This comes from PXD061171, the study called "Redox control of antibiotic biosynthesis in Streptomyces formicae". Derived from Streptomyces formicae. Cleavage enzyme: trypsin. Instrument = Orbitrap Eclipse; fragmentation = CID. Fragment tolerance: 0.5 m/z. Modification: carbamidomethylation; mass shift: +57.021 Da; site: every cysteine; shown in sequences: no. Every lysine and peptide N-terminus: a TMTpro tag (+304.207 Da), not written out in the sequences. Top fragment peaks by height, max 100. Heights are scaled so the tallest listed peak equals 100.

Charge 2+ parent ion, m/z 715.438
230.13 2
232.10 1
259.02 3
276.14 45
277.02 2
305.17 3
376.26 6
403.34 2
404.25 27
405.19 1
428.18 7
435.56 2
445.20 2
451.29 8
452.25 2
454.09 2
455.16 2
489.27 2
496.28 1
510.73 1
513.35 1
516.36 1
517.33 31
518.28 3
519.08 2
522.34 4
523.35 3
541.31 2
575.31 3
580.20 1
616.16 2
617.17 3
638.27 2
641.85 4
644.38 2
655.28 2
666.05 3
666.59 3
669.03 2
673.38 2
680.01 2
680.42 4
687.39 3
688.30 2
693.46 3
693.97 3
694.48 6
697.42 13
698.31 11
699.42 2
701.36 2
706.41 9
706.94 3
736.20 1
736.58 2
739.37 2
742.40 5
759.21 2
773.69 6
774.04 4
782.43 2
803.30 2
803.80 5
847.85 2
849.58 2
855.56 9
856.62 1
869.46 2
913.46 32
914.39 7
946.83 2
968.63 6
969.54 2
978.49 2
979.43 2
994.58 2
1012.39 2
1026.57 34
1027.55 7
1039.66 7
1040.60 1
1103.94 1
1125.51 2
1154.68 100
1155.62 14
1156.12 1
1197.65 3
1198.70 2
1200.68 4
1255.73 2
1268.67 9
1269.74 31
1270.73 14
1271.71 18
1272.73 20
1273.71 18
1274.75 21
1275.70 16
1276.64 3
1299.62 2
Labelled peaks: y2 276.14, y5 575.31, y8 913.46, y9 1026.57, b1 404.25, b2 517.33, b4 742.40, b5 855.56, b6 968.63, b7 1039.66, b8 1154.68, y2-NH3 259.02, a1 376.26, prec-H2O++ 706.41, b1 isotope 405.19, b2 isotope 518.28, b5 isotope 856.62, y8 isotope 914.39, b6 isotope 969.54, y9 isotope 1027.55, b7 isotope 1040.60, b8 isotope 1155.62
Likeliest peptide: VLPQLLADTR, probability 99%
Monoisotopic mass: 1428.8625 Da
Matched intensity: 51%
Backbone bonds with an ion: 7 of 9
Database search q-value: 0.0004
Observed mass: 1428.861 Da